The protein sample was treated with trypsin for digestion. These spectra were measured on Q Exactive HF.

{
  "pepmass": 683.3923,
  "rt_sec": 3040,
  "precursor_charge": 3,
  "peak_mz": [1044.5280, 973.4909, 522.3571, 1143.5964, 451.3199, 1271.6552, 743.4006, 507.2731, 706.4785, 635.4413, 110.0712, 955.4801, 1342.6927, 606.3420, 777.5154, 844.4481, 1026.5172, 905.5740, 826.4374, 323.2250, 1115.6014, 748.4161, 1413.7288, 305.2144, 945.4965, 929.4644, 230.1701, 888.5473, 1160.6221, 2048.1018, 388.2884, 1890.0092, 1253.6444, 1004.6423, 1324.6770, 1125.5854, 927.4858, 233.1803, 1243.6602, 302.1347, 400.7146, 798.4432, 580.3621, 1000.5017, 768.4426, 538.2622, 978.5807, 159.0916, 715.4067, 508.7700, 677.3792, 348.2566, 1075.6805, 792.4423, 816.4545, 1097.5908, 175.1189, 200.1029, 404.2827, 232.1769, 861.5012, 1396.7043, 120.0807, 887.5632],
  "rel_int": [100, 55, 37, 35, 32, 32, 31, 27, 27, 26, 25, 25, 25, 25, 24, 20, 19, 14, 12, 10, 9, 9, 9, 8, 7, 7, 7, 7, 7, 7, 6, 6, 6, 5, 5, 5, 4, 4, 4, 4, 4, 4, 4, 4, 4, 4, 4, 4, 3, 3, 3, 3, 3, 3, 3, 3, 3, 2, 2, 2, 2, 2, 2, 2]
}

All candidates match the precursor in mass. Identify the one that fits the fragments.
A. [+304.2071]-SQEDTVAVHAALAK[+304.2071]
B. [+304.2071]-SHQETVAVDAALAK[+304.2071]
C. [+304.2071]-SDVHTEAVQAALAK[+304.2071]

Answer: C, [+304.2071]-SDVHTEAVQAALAK[+304.2071]. Compare the matched b and y ions: 8 for A, 8 for B and 18 for C.

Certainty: near certain, 99%
Fragment matches:
y1 +K[+304.2071] 451.3199
y2 +A 522.3571
y3 +L 635.4413
y4 +A 706.4785
y5 +A 777.5154
y6 +Q 905.5740
y7 +V 1004.6423
y8 +A 1075.6805
b2 +[+304.2071]-SD 507.2731
b3 +V 606.3420
b4 +H 743.4006
b5 +T 844.4481
b6 +E 973.4909
b7 +A 1044.5280
b8 +V 1143.5964
b9 +Q 1271.6552
b10 +A 1342.6927
b11 +A 1413.7288
y6-NH3 888.5473
b5-H2O 826.4374
b6-H2O 955.4801
b7-H2O 1026.5172
b8-H2O 1125.5854
b9-H2O 1253.6444
b10-H2O 1324.6770
b11-NH3 1396.7043
a4 715.4067
a5 816.4545
a6 945.4965
a8 1115.6014
a9 1243.6602
internal QA 200.1029
internal TEA 302.1347
imm(H) 110.0712
cleaved tag 305.2144